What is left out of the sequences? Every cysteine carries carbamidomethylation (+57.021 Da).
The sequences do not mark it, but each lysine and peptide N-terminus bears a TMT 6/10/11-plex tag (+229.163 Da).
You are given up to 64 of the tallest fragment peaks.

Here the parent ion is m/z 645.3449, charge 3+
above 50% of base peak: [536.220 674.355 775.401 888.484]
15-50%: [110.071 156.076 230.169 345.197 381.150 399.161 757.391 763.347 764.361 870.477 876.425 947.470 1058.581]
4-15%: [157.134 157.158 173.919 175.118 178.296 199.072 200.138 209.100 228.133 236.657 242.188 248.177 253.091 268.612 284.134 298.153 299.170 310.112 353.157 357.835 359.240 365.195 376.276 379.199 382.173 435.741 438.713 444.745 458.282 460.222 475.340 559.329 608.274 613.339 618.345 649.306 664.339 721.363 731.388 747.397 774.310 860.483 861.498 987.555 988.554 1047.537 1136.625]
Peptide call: DITDTLVAINIHDGAH (99%)
Modified residues: only the fixed ones
Theoretical neutral mass: 1933.0108 Da
Explained intensity: 72%
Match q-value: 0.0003
Peptide ends: one end was not made by the enzyme
Order taken from the database: G14-A15
Ions assigned: 156.076 -> y1 +H, 284.134 -> y3 +GA, 399.161 -> y4 +D, 536.220 -> y5 +H, 268.612 -> y5^2+, 649.306 -> y6 +I, 763.347 -> y7 +N, 382.173 -> y7^2+, 876.425 -> y8 +I, 438.713 -> y8^2+, 947.470 -> y9 +A, 345.197 -> b1 +D, 458.282 -> b2 +I, 559.329 -> b3 +T, 674.355 -> b4 +D, 775.401 -> b5 +T, 888.484 -> b6 +L, 987.555 -> b7 +V, 1058.581 -> b8 +A, 381.150 -> y4-18, 757.391 -> b5-18, 870.477 -> b6-18, 200.138 -> IN-28 internal, 228.133 -> IN internal, 253.091 -> HD internal, 299.170 -> AIN internal, 310.112 -> HDG internal, 110.071 -> Imm-H, 230.169 -> tag ion, 988.554 -> b7 iso1

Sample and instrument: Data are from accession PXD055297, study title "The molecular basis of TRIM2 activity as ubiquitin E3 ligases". The study's record names Homo sapiens and Mus musculus. Sample details: method: TMT isobaric labelling, high pH reversed-phase fractionation, nanoLC-MS/MS DDA; fraction: fraction 11. Proteins were digested with trypsin. Ion dissociation was performed by HCD.